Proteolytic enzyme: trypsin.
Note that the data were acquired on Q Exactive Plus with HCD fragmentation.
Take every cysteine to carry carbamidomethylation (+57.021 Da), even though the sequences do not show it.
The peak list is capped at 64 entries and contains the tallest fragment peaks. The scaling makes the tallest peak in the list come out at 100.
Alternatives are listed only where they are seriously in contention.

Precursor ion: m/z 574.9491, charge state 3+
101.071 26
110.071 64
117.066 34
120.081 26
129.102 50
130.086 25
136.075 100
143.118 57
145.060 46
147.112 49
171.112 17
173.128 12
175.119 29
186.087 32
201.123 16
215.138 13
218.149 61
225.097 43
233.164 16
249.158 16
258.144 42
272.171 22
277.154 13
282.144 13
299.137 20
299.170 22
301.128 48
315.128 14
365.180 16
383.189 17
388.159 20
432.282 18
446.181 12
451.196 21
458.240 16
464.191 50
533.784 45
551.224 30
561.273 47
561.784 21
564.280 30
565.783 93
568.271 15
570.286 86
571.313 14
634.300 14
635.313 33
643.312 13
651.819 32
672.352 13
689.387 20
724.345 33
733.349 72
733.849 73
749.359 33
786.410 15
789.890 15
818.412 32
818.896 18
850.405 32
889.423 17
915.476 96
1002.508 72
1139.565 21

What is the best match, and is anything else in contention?
SGIYYHSPEQETIAK
Certainty: 0.99

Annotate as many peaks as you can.
- Y immonium, 136.075
- y8, 915.476
- y10(2+), 570.286
- y12(2+) M+1, 733.849
- y9, 1002.508
- y12(2+), 733.349
- H immonium, 110.071
- y2, 218.149
- int(GI-CO), 143.118
- int(YYH), 464.191
- y1-H2O, 129.102
- y1, 147.112
- int(YH), 301.128
- b2, 145.060
- int(HS), 225.097
- b3, 258.144
- a2, 117.066
- y12-H2O(2+), 724.345
- y11(2+), 651.819
- int(YYHS), 551.224
- Q immonium, 101.071
- y1-NH3, 130.086
- int(HSPE), 451.196
- y10, 1139.565
- y6, 689.387
- int(YHS), 388.159
- y4, 432.282
- int(GI), 171.112
- y2-NH3, 201.123
- int(IY-CO), 249.158
- y8(2+), 458.240
- y13(2+), 789.890
- int(IY), 277.154
- int(TI), 215.138
- y6-NH3, 672.352

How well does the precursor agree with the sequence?
Calculated m/z: 574.9493; error: -0.3 ppm.

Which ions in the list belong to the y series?
y1, y2, y4, y6, y8, y9, y10, y11, y12 and y13.

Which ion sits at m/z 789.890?
Assignment for m/z 789.890: y13(2+), i.e. the last 13 residues (IYYHSPEQETIAK), charge 2+.